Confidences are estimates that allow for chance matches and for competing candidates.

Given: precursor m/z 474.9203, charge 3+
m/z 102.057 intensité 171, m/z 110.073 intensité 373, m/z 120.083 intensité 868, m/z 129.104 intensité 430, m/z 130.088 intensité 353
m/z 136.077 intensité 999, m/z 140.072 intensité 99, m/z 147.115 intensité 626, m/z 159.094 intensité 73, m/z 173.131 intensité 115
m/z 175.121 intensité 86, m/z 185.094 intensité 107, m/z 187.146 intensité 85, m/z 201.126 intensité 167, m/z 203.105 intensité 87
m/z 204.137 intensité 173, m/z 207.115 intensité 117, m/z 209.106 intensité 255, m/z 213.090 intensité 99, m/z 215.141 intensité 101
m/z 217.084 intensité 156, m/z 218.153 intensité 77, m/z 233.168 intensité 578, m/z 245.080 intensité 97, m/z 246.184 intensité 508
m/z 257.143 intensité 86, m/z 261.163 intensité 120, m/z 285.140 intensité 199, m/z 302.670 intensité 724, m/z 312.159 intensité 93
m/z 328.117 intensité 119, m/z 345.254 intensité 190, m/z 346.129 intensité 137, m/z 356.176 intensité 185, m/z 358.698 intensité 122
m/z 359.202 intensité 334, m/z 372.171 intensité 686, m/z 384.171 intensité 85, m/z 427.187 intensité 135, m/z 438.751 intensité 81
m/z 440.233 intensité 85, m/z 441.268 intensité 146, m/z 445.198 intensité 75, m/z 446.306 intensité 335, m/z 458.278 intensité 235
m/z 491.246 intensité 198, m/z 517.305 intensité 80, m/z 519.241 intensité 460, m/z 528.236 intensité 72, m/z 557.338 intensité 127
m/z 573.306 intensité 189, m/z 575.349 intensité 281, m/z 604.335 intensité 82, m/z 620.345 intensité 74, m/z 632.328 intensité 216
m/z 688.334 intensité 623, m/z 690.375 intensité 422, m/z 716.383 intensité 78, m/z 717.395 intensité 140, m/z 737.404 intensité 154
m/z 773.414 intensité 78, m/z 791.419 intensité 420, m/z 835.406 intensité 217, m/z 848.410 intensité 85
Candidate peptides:
1. YAHFITDETVVK 99%
Mods: none
Molecular formula: C66H99N15O20
Calculated monoisotopic mass: 1421.7191 Da
Error: +14.0 ppm
Bonds covered: 9 of 11
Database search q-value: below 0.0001
Protein: Galactokinase (galK, A0ABS7V2A1)
Protein's organism: Leuconostoc gelidum
Residues the ladder does not order: Y1-H3
Fragment ions: 136.077 = immonium Y; 120.083 = immonium F; 372.171 = b3; 147.115 = y1; 246.184 = y2; 519.241 = b4; 129.104 = y1-H2O; 690.375 = y6; 791.419 = y7; 110.073 = immonium H; 130.088 = y1-NH3; 446.306 = y4; 575.349 = y5; 209.106 = int(AH); 632.328 = b5; 285.140 = int(HF); 491.246 = a4; 345.254 = y3; 356.176 = int(AHF); 102.057 = immonium E; 201.126 = int(TV); 217.084 = int(TD); 346.129 = int(TDE); 557.338 = y5-H2O; 328.117 = int(TDE-H2O); 207.115 = a2; 173.131 = y3(2+); 215.141 = y4-NH3(2+); 245.080 = int(DE); 257.143 = int(HF-CO); 848.410 = b7; 604.335 = a5; 773.414 = y7-H2O; 445.198 = int(DETV)
Looks chimeric with: LFDDVSPR [z=2] - 175.121 = y1; 261.163 = b2; 458.278 = y4; 573.306 = y5; 688.334 = y6; 835.406 = y7

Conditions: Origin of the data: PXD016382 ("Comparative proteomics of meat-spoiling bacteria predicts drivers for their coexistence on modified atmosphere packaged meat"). Sample details: material: bacterial cells; medium: meat simulation medium; time: exponential growth phase. The enzyme used for digestion was trypsin. The measurements used Q Exactive HF-X as the mass spectrometer and HCD for fragmentation.